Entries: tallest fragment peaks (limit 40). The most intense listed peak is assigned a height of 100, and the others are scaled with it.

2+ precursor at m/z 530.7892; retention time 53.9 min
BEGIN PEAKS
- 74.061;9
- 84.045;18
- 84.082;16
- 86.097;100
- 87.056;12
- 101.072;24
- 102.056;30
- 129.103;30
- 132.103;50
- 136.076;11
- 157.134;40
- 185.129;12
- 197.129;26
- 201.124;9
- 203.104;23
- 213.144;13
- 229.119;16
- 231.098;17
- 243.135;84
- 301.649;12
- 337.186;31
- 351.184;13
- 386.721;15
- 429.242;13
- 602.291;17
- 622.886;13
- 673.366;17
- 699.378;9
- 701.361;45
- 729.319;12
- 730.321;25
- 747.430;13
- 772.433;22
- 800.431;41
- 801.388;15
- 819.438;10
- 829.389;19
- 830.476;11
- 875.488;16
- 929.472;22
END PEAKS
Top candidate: TESRQVVEL
Probability correct: 0.99
Chemical formula: C44H77N13O17; Error: +7.4 ppm; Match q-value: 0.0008; Species: Homo sapiens; Observed mass: 1059.564 Da
Annotation:
BEGIN PEAKS
- 74.061;9 <a1>
- 84.045;18 <imm(E-18)>
- 84.082;16 <n/a>
- 86.097;100 <imm(L/I)>
- 87.056;12 <n/a>
- 101.072;24 <imm(Q)>
- 102.056;30 <imm(E)>
- 129.103;30 <n/a>
- 132.103;50 <y1>
- 136.076;11 <n/a>
- 157.134;40 <n/a>
- 185.129;12 <n/a>
- 197.129;26 <n/a>
- 201.124;9 <internal VE-28>
- 203.104;23 <a2>
- 213.144;13 <n/a>
- 229.119;16 <internal VE>
- 231.098;17 <b2>
- 243.135;84 <y2-18>
- 301.649;12 <b5(2+)>
- 337.186;31 <n/a>
- 351.184;13 <b6(2+)>
- 386.721;15 <n/a>
- 429.242;13 <n/a>
- 602.291;17 <b5>
- 622.886;13 <n/a>
- 673.366;17 <a6>
- 699.378;9 <n/a>
- 701.361;45 <b6>
- 729.319;12 <n/a>
- 730.321;25 <n/a>
- 747.430;13 <n/a>
- 772.433;22 <a7>
- 800.431;41 <b7>
- 801.388;15 <n/a>
- 819.438;10 <n/a>
- 829.389;19 <n/a>
- 830.476;11 <y7>
- 875.488;16 <n/a>
- 929.472;22 <b8>
END PEAKS

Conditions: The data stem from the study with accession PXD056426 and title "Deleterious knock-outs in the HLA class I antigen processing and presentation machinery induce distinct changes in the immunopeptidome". The sample comes from Homo sapiens. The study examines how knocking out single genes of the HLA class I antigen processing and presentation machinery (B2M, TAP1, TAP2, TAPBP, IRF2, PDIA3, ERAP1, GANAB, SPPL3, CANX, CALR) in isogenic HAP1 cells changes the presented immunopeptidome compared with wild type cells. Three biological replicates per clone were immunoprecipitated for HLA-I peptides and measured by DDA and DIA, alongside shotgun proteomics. The sample: strain: HAP1; material: cultured cells; extract: HLA class I immunopeptides (W6/32 immunoprecipitation). The samples were not digested with a protease. MS instrument: Q Exactive HF | fragmentation: HCD.